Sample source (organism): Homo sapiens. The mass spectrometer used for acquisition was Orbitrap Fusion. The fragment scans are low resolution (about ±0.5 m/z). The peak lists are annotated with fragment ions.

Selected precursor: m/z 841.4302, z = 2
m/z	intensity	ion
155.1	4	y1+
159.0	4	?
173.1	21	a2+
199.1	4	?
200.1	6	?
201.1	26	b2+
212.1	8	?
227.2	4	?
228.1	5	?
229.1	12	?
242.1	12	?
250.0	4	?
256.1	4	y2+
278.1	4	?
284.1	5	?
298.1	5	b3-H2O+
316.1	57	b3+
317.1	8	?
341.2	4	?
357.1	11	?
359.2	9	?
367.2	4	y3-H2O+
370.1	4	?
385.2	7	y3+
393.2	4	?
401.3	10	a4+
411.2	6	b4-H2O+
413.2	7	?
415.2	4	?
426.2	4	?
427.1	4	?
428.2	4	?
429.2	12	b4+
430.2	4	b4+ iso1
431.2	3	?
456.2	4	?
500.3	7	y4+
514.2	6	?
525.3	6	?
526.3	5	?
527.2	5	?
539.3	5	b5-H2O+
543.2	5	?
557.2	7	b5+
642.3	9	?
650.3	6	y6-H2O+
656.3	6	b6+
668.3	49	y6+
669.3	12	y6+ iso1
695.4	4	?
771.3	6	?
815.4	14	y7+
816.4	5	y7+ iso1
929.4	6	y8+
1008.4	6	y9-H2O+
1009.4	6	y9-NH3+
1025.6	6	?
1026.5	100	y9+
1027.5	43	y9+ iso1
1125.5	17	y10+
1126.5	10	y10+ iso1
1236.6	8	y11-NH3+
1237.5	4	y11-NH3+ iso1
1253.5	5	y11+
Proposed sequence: SLDIQVPNFPADETK[Label:13C(6)15N(2)]
P(correct): 99%
Competing matches: none in contention
PTMs: a heavy SILAC label on K15
Formula: C68[13C]6H116N16[15N]2O26
Monoisotopic mass: 1680.8450 Da
Matched intensity: 72%
From protein: Glutamine--tRNA ligase (QARS1, P47897)
Location: 587-601
Taxon: Homo sapiens